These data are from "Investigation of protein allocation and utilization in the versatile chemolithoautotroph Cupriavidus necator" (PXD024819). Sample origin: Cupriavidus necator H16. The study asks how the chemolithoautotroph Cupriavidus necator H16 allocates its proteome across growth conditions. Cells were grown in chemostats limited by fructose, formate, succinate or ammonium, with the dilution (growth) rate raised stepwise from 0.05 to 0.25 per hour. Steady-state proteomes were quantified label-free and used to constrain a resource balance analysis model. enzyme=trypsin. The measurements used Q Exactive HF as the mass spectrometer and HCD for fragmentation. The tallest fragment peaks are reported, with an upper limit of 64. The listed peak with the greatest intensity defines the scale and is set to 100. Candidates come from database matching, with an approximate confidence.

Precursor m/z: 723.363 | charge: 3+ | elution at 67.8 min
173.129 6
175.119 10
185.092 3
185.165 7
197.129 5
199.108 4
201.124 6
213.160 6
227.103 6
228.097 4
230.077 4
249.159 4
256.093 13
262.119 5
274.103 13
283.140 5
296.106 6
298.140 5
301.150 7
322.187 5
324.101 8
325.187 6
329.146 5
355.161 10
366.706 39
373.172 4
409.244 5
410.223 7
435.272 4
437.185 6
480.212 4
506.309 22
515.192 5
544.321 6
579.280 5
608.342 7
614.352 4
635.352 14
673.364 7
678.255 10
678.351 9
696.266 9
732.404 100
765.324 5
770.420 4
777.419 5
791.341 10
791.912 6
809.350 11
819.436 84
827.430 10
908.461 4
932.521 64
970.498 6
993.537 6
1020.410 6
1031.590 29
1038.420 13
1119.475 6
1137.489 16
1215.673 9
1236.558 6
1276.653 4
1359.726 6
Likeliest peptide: DGTVC(+57.02)YIGN(+0.98)GVVLSPEALFR, high, 95%
Mods: carbamidomethylation on C5 and deamidation on N9
Calculated monoisotopic mass: 2167.0620 Da
Cleavages seen: 14 of 19
Source protein: Adenylosuccinate synthetase (purA, A0A1K0JQT4)
Position in protein: 70-89
Taxon: Cupriavidus necator
Precursor neutral mass: 2167.067 Da
Fragment matches: 175.119 y1+ | 322.187 y2+ | 435.272 y3+ | 506.309 y4+ | 635.352 y5+ | 732.404 y6+ | 366.706 y6++ | 819.436 y7+ | 410.223 y7++ | 932.521 y8+ | 1031.590 y9+ | 1359.726 y13+ | 274.103 b3+ | 373.172 b4+ | 696.266 b6+ | 809.350 b7+ | 1038.420 b10+ | 1137.489 b11+ | 1236.558 b12+ | 256.093 b3-H2O+ | 355.161 b4-H2O+ | 515.192 b5-H2O+ | 678.255 b6-H2O+ | 791.341 b7-H2O+ | 1020.410 b10-H2O+ | 1119.475 b11-H2O+ | 173.129 internal TV-CO | 185.092 internal SP | 185.165 internal VL-CO | 199.108 internal PE-CO | 201.124 internal TV | 213.160 internal VL | 227.103 internal PE | 230.077 internal GN(+0.98)G | 296.106 internal C(+57.02)Y-CO | 298.140 internal PEA | 324.101 internal C(+57.02)Y | 329.146 internal GN(+0.98)GV | 437.185 internal C(+57.02)YI